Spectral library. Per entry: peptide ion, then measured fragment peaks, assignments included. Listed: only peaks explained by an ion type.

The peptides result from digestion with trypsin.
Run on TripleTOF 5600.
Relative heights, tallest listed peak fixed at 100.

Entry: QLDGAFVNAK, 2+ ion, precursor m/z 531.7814
72.081 / 15 (V immonium); 86.097 / 49 (L/I immonium); 101.072 / 13 (a(1)); 120.080 / 29 (F immonium); 129.099 / 19 (y(1)-H2O); 147.109 / 19 (y(1)); 214.153 / 58 (a(2)); 218.149 / 37 (y(2));
224.140 / 13 (b(2)-H2O); 225.123 / 57 (b(2)-NH3); 242.156 / 14 (b(2)); 244.092 / 23 (internal DGA); 315.165 / 16 (y(3)-NH3); 332.195 / 52 (y(3)); 339.155 / 12 (b(3)-H2O); 340.151 / 31 (b(3)-NH3);
391.166 / 19 (internal DGAF); 397.168 / 68 (b(4)-NH3); 431.265 / 48 (y(4)); 467.223 / 15 (b(5)-H2O); 468.214 / 30 (b(5)-NH3); 578.331 / 100 (y(5)); 614.282 / 20 (b(6)-H2O); 649.358 / 25 (y(6));
706.396 / 46 (y(7)); 713.364 / 12 (b(7)-H2O); 821.411 / 59 (y(8)); 827.400 / 18 (b(8)-H2O)
Confidence: high, 99%

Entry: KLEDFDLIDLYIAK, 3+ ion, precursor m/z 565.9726
84.082 / 7 (K-NH3 immonium); 86.099 / 100 (L/I immonium); 120.080 / 13 (F immonium); 129.103 / 10 (y(1)-H2O); 136.078 / 17 (Y immonium); 201.117 / 11 (y(2)-NH3); 218.150 / 14 (y(2)); 242.181 / 8 (b(2));
331.230 / 9 (y(3)); 392.180 / 8 (internal DLY); 486.251 / 14 (b(4)); 494.304 / 10 (y(4)); 505.262 / 8 (internal IDLY); 607.389 / 13 (y(5)); 633.335 / 7 (b(5)); 722.394 / 58 (y(6));
748.346 / 18 (b(6)); 835.474 / 12 (y(7)); 843.410 / 10 (b(7)-H2O); 861.438 / 31 (b(7))
Confidence: high, 99%

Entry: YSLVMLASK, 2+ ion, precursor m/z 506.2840
72.082 / 7 (V immonium); 84.079 / 5 (K-NH3 immonium); 86.096 / 46 (L/I immonium); 129.101 / 11 (y(1)-H2O); 136.073 / 100 (Y immonium); 173.126 / 6 (internal SL-CO); 201.119 / 10 (internal SL); 213.163 / 6 (internal LV);
231.117 / 4 (internal VM); 233.088 / 16 (b(2)-H2O); 234.142 / 18 (y(2)); 251.101 / 36 (b(2)); 300.195 / 5 (internal SLV); 305.181 / 28 (y(3)); 344.201 / 8 (internal LVM); 346.179 / 24 (b(3)-H2O);
364.187 / 6 (b(3)); 418.264 / 20 (y(4)); 435.255 / 4 (a(4)); 463.251 / 4 (b(4)); 549.309 / 53 (y(5)); 648.374 / 69 (y(6)); 761.458 / 68 (y(7)); 848.490 / 59 (y(8));
1011.550 / 9 (parent)
Confidence: high, 99%